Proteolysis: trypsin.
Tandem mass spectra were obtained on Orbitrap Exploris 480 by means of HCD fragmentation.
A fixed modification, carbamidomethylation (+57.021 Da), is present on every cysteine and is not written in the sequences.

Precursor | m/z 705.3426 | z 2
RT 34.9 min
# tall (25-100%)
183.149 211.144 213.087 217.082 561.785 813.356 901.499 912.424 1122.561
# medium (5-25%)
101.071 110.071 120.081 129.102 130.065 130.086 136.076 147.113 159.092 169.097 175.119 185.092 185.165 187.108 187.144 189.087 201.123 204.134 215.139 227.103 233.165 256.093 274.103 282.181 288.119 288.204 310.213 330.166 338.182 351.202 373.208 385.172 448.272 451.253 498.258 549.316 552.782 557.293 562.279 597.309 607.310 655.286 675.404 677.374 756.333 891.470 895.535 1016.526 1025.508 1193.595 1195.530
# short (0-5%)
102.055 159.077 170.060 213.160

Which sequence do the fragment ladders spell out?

At charge 2+, a precursor m/z of 705.3426 gives a neutral mass of 1408.671 Da.

The y series goes from the C-terminus, and its starting value is water plus a proton (19.018):
y1 175.119: +156.101 = R
y2 338.182: +163.063 = Y
y(n) 655.286: +317.104 = possibly M + W (order not shown)
y(n) 756.333: +101.047 = T
y(n) 813.356: +57.023 = G
y(n) 912.424: +99.068 = V
y(n) 1025.508: +113.084 = L/I
y(n) 1122.561: +97.053 = P
y(n) 1193.595: +71.034 = A
From the last y ion to the intact peptide (MH+): 216.08 = possibly D + T, or E + S (order not shown)

b series, N-terminal residue first, counted from a proton (1.007):
b2 217.082: +216.075 = possibly D + T, or E + S (order not shown)
b3 288.119: +71.037 = A
b4 385.172: +97.053 = P
b5 498.258: +113.086 = L/I

These singly charged ions give only part of the sequence: <gap 216.075>APLVGT<gap 317.104>YR. L = Leu or Ile.

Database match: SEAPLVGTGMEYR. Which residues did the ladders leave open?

- SE: calculated 216.075, observed 216.075
- GME: calculated 317.105, observed 317.104
Calculated mass 1408.666 Da; observed 1408.671 Da.

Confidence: 0.99
Fragment assignments: 813.356 -> y7, 912.424 -> y8, 217.082 -> b2, 1122.561 -> y10, 183.149 -> internal-PL-28, 211.144 -> internal-PL, 561.785 -> y10^2, 175.119 -> y1, 1025.508 -> y9, 189.087 -> a2, 288.119 -> b3, 756.333 -> y6, 655.286 -> y5, 310.213 -> internal-PLV, 338.182 -> y2, 136.076 -> imm. Y, 282.181 -> internal-APL, 385.172 -> b4, 169.097 -> internal-AP, 185.165 -> internal-LV-28, 498.258 -> b5, 1193.595 -> y11, 597.309 -> y11^2, 552.782 -> y10-18^2, 102.055 -> imm. E, 213.160 -> internal-LV, 159.077 -> internal-GT